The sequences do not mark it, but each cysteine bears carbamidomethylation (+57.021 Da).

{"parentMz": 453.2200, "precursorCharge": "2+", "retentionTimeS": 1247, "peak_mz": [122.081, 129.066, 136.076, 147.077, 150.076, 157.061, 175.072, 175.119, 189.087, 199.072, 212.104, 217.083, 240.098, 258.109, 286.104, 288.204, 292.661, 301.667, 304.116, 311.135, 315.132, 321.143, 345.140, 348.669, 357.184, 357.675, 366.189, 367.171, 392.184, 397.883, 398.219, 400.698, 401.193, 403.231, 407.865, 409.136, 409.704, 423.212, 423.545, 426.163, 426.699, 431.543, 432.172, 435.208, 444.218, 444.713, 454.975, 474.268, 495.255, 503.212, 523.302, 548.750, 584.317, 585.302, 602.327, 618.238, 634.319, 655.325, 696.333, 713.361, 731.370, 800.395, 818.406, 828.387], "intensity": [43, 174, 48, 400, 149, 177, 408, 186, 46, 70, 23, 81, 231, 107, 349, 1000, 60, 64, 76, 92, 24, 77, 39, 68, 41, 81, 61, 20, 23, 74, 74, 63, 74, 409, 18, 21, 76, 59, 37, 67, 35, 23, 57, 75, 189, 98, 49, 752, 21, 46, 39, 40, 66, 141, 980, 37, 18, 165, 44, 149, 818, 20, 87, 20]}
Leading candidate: SSEQADLR
Confidence in the match: very strong
Modified residues: none
Precursor mass error: +0.5 ppm
Intensity explained: 82%
Bonds covered: 7 of 7
From protein: Zinc finger CCCH-type with G patch domain-containing protein (ZGPAT, Q8N5A5)
Order not shown by the fragments: none
Marked peaks:
288.204  y2
602.327  y5
731.370  y6
474.268  y4
403.231  y3
175.072  b2
147.077  a2
286.104  b3-H2O
240.098  internal EQ-H2O
444.218  parent-H2O++
175.119  y1
157.061  b2-H2O
713.361  y6-H2O
585.302  y5-NH3
258.109  internal EQ
818.406  y7
217.083  internal SE
357.675  y6-NH3++
409.704  y7++
304.116  b3
401.193  y7-NH3++
199.072  internal SE-H2O
584.317  y5-H2O
301.667  y5++
400.698  y7-H2O++
366.189  y6++
292.661  y5-H2O++
432.172  b4
189.087  internal SE-CO
503.212  b5
357.184  y6-H2O++
345.140  internal SEQ
618.238  b6
315.132  internal QAD
800.395  y7-H2O

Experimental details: The specimen is from Homo sapiens. Fragment ions were generated by HCD.